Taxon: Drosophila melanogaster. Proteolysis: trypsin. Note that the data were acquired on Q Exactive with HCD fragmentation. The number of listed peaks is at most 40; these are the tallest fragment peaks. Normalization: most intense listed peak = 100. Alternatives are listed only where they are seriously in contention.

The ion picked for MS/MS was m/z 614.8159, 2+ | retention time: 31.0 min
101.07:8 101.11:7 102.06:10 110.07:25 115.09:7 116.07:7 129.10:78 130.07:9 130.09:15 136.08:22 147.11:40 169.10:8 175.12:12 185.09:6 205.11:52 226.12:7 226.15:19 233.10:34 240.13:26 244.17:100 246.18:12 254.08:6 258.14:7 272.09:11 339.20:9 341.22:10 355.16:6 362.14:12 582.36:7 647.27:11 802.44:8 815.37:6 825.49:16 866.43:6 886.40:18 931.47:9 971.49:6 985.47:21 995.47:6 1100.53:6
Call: KEEEMPAAVPK
Estimated confidence: 99%
Next best: none found
Modified residues: none
Molecular formula: C53H89N13O18S
Theoretical neutral mass: 1227.6169 Da
Mass error: +0.3 ppm
Share of listed intensity explained: 56%
Backbone bonds with an ion: 7 of 10
Source protein: RNA-binding protein 4F (Rnp4F, Q9W4D2)
Observed mass: 1227.617 Da
Order not fixed by the main ion series: E3-M5, P6-A7
Fragment ions: 101.11 is a1; 102.06 is imm(E); 129.10 is y1-H2O; 130.09 is y1-NH3; 147.11 is y1; 226.15 is y2-H2O; 240.13 is b2-H2O; 244.17 is y2; 258.14 is b2; 339.20 is internal PAAV; 582.36 is y6; 647.27 is b5; 815.37 is b7; 886.40 is b8; 971.49 is y9; 985.47 is b9; 1100.53 is y10